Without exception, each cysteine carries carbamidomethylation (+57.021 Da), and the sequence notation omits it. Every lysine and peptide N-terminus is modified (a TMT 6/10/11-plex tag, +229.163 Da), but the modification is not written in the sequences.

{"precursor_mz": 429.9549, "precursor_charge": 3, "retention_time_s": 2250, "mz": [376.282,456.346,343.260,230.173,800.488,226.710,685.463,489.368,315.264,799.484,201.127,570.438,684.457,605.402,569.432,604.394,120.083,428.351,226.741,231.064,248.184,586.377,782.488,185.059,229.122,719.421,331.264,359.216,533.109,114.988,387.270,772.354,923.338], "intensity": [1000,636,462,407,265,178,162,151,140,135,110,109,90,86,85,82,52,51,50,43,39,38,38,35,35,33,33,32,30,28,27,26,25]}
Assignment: LLLDDLK
ID confidence: 0.65
Alternative assignments: LLIDDLK (0.30)
Observed mass: 1286.843 Da
Fragment ions for the first candidate:
m/z 376.282: y1+
m/z 489.368: y2+
m/z 604.394: y3+
m/z 719.421: y4+
m/z 343.260: b1+
m/z 456.346: b2+
m/z 569.432: b3+
m/z 684.457: b4+
m/z 799.484: b5+
m/z 586.377: y3-H2O+
m/z 315.264: a1+
m/z 428.351: a2+
m/z 201.127: internal LD-CO
m/z 229.122: internal LD
m/z 231.064: internal DD
m/z 230.173: cleaved tag

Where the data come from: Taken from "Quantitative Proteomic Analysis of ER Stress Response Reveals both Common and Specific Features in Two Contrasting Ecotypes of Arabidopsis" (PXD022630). Source organism: Arabidopsis thaliana. Sample details: material: whole seedlings. The protease used was trypsin. Fragment spectra were generated by HCD and measured on Q Exactive.